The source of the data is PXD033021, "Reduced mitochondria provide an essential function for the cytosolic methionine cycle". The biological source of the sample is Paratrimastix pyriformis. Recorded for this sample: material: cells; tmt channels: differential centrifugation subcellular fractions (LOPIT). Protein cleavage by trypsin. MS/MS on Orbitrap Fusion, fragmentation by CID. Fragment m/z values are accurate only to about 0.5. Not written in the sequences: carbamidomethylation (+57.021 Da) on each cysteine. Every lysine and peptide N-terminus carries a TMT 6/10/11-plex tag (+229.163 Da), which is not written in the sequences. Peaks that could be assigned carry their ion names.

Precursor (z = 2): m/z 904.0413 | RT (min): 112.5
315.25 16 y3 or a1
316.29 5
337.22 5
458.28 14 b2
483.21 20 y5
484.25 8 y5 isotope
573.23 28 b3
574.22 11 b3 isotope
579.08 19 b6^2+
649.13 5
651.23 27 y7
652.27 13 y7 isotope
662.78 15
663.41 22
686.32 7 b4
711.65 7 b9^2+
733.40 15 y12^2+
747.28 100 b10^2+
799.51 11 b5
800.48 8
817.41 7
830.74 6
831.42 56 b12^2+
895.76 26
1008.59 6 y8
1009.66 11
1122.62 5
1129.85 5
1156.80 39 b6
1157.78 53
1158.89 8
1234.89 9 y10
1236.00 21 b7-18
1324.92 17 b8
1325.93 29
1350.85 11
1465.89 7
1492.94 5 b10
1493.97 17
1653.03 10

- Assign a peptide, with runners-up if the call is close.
  IDDILKPAPAPAQ
Confidence in the match: 99%
Close rivals: nothing close

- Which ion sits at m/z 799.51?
  What appears at m/z 799.51 is b5, namely the first 5 residues (IDDIL), charge 1+.

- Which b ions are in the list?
  b2, b3, b4, b5, b6, b8, b9, b10 and b12.

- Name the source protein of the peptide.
  T-complex protein 1 subunit epsilon (PAPYR_797, A0ABQ8UUH6), residues 531 to 543.

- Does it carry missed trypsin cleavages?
  No, none.